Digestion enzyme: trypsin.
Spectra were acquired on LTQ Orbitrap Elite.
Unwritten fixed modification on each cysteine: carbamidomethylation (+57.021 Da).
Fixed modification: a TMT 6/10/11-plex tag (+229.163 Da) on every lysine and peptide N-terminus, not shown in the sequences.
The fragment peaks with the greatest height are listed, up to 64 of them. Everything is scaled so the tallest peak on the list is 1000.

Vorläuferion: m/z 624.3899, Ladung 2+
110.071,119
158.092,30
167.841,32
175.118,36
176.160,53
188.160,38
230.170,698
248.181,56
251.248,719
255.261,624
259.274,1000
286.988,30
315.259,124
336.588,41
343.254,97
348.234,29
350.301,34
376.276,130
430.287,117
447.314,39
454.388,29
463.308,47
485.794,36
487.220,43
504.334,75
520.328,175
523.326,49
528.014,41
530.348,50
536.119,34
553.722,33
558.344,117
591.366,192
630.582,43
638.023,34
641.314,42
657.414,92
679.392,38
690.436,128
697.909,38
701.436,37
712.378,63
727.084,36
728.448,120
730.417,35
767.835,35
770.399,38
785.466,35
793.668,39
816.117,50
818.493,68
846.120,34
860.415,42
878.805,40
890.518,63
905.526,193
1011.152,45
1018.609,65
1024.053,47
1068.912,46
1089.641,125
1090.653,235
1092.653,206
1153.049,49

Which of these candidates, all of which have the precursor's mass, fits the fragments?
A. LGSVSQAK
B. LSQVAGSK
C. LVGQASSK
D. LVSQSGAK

B: LSQVAGSK.

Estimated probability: 0.99
Peak identities: 230.170 cleaved tag, 905.526 y7, 591.366 y4, 520.328 y3, 376.276 y1, 690.436 y5, 315.259 a1, 728.448 b5, 558.344 b3, 430.287 b2, 343.254 b1, 657.414 b4, 818.493 y6, 530.348 a3, 463.308 y2, 785.466 b6